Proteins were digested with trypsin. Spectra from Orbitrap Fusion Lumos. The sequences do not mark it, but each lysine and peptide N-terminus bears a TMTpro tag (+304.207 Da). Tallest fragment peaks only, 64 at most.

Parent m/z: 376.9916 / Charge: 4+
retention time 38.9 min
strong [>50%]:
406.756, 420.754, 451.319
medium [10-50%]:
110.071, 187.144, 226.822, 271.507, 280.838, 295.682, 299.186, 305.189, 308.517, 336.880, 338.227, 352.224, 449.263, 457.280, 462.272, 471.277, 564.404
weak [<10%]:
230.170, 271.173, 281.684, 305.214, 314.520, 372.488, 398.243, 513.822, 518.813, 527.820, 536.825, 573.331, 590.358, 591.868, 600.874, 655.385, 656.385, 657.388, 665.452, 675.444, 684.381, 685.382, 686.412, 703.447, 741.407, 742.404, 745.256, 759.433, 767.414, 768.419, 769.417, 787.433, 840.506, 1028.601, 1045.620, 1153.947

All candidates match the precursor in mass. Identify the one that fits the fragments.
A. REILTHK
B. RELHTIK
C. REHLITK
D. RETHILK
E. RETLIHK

Chosen: B (RELHTIK).

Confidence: 99%
Explained peaks: 451.319: y1, 420.754: b4^2, 462.272: b5-H2O^2, 280.838: b4^3, 110.071: immonium H, 352.224: b3^2, 295.682: b2^2, 564.404: y2, 471.277: b5^2, 372.488: precursor-H2O^4, 305.214: cleaved tag, 314.520: b5^3, 573.331: b2-NH3, 527.820: b6^2, 703.447: b3, 686.412: b3-NH3, 665.452: y3, 675.444: a3, 590.358: b2, 518.813: b6-H2O^2, 840.506: b4